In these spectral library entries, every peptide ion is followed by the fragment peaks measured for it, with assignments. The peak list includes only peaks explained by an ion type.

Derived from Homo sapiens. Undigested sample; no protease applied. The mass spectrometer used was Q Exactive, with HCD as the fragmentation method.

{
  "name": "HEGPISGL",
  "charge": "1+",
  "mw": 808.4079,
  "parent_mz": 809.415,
  "peak_list": [[70.066, 0.196, "imm(P)"], [84.045, 0.047, "imm(E-H2O)"], [86.097, 0.500, "imm(L/I)"], [102.055, 0.046, "imm(E)"], [110.072, 0.314, "imm(H)"], [132.102, 0.174, "y1"], [239.114, 0.120, "a2"], [267.109, 0.501, "b2"], [268.165, 0.234, "int(GPI)"], [276.155, 0.095, "y3"], [324.130, 0.177, "b3"], [355.196, 0.143, "int(GPIS)"], [397.210, 0.032, "int(EGPI)"], [486.292, 0.229, "y5"], [506.274, 0.200, "a5"], [534.267, 0.529, "b5"], [543.314, 1.000, "y6"], [593.307, 0.042, "a6"], [603.290, 0.177, "b6-H2O"], [621.296, 0.235, "b6"], [672.356, 0.142, "y7"], [678.314, 0.130, "b7"], [791.405, 0.304, "parent-H2O"]]
}
Conf.: 0.99